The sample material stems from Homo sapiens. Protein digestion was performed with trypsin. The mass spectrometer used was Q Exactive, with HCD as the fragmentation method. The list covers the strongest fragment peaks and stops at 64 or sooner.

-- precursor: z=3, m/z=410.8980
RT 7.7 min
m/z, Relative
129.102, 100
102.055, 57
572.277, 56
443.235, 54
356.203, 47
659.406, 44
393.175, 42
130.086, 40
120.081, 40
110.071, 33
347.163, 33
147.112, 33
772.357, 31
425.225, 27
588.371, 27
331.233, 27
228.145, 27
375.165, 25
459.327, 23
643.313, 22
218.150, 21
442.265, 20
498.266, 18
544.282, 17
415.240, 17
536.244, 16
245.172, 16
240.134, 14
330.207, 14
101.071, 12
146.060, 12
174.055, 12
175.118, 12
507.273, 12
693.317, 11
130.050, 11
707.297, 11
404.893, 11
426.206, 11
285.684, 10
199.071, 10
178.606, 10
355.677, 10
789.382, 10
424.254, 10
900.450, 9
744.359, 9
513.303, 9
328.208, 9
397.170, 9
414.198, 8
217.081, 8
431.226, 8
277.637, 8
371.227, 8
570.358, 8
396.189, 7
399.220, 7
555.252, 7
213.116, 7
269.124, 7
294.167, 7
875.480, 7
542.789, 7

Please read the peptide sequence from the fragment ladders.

The precursor ion (m/z 410.8980, charge 3+) has a neutral mass of 1229.672 Da.

From a start of water plus a proton (19.018), the y ions read from the C-terminal end:
y1 147.112: +128.094 = K
y2 218.150: +71.038 = A
y3 331.233: +113.083 = L/I
y4 459.327: +128.094 = K
y5 588.371: +129.044 = E
y6 659.406: +71.035 = A
y8 875.480: +216.074 = a gap consistent with D + T, or E + S
The gap from the last y ion to the whole peptide (MH+) is 355.20, which corresponds to an unread stretch

b ladder (N-terminus first), start = proton (1.007):
b2 228.145: +227.138 = a gap consistent with A + R, or L/I + N, or Q + V
b3 356.203: +128.058 = Q
b4 443.235: +87.032 = S
b5 572.277: +129.042 = E
b6 643.313: +71.036 = A
b7 772.357: +129.044 = E
b8 900.450: +128.093 = K
The whole peptide (MH+ - H2O) lies 312.22 above the last b ion, matching possibly R + R

The steps fix <gap 227.138>QSEAEKLAK, where a mass stands for residues that they leave open. I and L are not distinguished.

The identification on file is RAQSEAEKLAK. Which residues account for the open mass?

RA accounts for the 227.138 gap (calc. 227.138).
Total: 1229.673 Da calculated, 1229.672 Da from the precursor.

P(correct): 99%
Ion assignments: Imm-Q (101.071); Imm-E (102.055); y_1-H2O (129.102); y_1-NH3 (130.086); y_1 (147.112); b_3^2 (178.606); SE-H2O internal (199.071); b_4-H2O^2 (213.116); SE internal (217.081); y_2 (218.150); b_2 (228.145); b_5-H2O^2 (277.637); y_5-H2O^2 (285.684); a_3 (328.208); y_6^2 (330.207); y_3 (331.233); b_3 (356.203); EKL internal (371.227); prec-H2O^3 (404.893); a_4 (415.240); b_4-H2O (425.225); b_4-NH3 (426.206); AEKL internal (442.265); b_4 (443.235); y_4 (459.327); b_9-H2O^2 (498.266); b_9^2 (507.273); b_10^2 (542.789); a_5 (544.282); b_5-NH3 (555.252); y_5-H2O (570.358); b_5 (572.277); y_5 (588.371); b_6 (643.313); y_6 (659.406); a_7 (744.359); b_7 (772.357); y_8 (875.480); b_8 (900.450)